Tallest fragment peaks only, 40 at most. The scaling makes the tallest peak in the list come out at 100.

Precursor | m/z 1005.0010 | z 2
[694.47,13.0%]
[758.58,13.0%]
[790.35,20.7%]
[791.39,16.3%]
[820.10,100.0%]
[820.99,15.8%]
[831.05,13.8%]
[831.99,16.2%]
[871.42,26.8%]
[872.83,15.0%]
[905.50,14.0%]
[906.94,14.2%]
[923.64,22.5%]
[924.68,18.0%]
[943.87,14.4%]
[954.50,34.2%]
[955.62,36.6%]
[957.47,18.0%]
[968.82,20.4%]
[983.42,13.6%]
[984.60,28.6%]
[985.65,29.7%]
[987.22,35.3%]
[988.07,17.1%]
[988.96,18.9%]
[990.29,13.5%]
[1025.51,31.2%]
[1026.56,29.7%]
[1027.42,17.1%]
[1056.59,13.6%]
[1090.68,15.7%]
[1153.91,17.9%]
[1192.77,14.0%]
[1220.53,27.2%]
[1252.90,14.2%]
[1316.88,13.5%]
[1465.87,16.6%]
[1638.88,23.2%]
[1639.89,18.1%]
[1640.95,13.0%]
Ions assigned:
y7+ 954.50
y8+ +A 1025.51
y13+ 1638.88
y13++ 820.10
b8+ 871.42
b9+ +I 984.60
y13+ isotope 1639.89
Best match: GLISEEELIANFFQDQR [90%]
Modifications: none
Calculated monoisotopic mass: 2007.9902 Da
Precursor mass error: -1.4 ppm
Intensity explained: 30%
Backbone bonds with an ion: 4 of 16
Protein match: Uncharacterized protein (KP509_15G060400, A0A8T2T3X4)
Residues: 125-141
Observed mass: 2007.987 Da
Residues the ladder does not order: G1-S4, E5-L8, N11-R17

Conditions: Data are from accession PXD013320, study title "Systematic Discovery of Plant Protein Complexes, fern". The specimen is from Ceratopteris richardii. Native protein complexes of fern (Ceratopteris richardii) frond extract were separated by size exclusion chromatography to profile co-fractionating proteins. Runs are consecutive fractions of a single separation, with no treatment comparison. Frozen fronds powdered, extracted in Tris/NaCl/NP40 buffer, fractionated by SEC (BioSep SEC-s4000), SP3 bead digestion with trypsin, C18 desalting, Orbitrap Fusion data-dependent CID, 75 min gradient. Sample conditions: run type: fraction series; material: frond extract; extract: native extract, size exclusion chromatography. Peptides were generated by digestion with trypsin. Data were collected on Orbitrap Fusion. The fragment scans are low resolution (about ±0.5 m/z).